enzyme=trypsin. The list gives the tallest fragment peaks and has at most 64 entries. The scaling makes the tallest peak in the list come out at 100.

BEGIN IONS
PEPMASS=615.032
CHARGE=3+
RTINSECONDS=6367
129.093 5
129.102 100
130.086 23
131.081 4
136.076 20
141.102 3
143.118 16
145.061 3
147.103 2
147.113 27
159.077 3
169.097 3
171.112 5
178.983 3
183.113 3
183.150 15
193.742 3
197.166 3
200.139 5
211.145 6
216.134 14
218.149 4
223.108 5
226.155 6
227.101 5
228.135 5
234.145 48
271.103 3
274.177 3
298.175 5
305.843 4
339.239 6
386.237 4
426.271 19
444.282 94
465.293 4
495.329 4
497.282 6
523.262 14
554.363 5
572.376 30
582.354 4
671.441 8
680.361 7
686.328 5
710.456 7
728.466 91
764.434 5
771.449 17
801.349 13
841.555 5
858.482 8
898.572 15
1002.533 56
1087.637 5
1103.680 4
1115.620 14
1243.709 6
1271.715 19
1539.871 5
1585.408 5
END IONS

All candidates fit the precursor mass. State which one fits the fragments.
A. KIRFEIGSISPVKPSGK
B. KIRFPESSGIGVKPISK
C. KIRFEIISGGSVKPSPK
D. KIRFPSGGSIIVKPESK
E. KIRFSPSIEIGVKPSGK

B = KIRFPESSGIGVKPISK. b and y ions matched to peaks: 1 for A, 13 for B, 1 for C, 2 for D and 1 for E.

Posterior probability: 99%
Explained peaks:
147.113: y1 +K
234.145: y2 +S
444.282: y4 +PI
572.376: y5 +K
671.441: y6 +V
728.466: y7 +G
841.555: y8 +I
898.572: y9 +G
771.449: b6
858.482: b7 +S
1002.533: b9 +SG
1115.620: b10 +I
1271.715: b12 +GV
129.102: y1-H2O
130.086: y1-NH3
216.134: y2-H2O
426.271: y4-H2O
554.363: y5-H2O
710.456: y7-H2O
1243.709: a12
143.118: internal-GI-CO
145.061: internal-SG
171.112: internal-GI
183.150: internal-PI-CO
211.145: internal-PI
226.155: internal-KP
227.101: internal-PE
228.135: internal-GIG
298.175: internal-PIS
339.239: internal-KPI